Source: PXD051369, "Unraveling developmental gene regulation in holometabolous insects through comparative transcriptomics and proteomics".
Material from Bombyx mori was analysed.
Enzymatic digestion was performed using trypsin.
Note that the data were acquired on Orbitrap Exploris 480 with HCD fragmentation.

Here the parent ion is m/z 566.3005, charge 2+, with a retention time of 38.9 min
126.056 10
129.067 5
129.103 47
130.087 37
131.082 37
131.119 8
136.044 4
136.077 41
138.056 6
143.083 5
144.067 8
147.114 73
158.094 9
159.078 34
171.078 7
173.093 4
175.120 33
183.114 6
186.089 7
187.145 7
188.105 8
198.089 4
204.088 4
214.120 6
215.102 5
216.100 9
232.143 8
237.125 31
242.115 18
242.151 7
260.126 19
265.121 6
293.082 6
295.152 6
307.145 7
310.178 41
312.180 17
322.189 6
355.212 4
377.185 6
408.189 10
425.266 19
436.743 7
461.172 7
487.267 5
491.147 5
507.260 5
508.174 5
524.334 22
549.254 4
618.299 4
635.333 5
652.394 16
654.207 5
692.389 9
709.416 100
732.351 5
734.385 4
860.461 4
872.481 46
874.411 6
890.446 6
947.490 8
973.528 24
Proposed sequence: SATYGQVIHR [0.99]
Modifications: none; Chemical formula: C49H78N16O15; Theoretical neutral mass: 1130.5833 Da; Precursor mass error: +2.8 ppm; Intensity explained: 55%; Precursor neutral mass: 1130.586 Da
Peak identities: y6 at 709.416 | y7 at 872.481 | immonium Y at 136.077 | a2 at 131.082 | b2 at 159.078 | y1 at 175.120 | internal TY-CO at 237.125 | y8 at 973.528 | y4 at 524.334 | y3 at 425.266 | b3 at 260.126 | b3-H2O at 242.115 | y2 at 312.180 | y5 at 652.394 | y6-NH3 at 692.389 | y1-NH3 at 158.094 | y7++ at 436.743 | internal GQ at 186.089 | y2-NH3 at 295.152 | internal TY at 265.121 | y8++ at 487.267 | y6++ at 355.212 | internal AT at 173.093